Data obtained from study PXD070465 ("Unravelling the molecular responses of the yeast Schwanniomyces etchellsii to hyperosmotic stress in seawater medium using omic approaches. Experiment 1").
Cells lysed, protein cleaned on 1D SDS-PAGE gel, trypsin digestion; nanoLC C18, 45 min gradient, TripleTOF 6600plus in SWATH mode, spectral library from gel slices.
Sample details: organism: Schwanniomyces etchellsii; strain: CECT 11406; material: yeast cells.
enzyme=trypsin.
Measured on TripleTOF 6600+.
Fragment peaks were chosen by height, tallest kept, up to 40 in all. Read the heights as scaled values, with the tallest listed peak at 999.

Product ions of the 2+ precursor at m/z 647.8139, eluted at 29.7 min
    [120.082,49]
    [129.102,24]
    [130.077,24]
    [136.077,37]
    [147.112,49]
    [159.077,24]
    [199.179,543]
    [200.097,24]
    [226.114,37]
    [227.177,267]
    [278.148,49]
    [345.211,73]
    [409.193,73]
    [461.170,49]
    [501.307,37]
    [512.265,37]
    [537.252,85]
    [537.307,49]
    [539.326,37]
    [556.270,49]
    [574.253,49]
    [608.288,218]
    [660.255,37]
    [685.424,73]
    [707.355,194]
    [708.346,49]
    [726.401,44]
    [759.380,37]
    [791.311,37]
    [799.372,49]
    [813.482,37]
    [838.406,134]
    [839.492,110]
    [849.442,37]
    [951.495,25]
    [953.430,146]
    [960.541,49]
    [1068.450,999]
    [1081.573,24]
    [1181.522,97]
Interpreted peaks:
147.112: y1 +K
278.148: y2 +M
409.193: y3 +M
537.252: y4 +Q
608.288: y5 +A
707.355: y6 +V
838.406: y7 +M
953.430: y8 +D
1068.450: y9 +D
1181.522: y10 +I
227.177: b2 +LI
129.102: y1-18
199.179: a2
461.170: internal-DDMV
Putative peptide: LIDDMVAQMMK
Estimated probability: 99%
Mods: none
Mass error: +0.1 ppm
Observed mass: 1293.613 Da
Residues the ladder does not order: none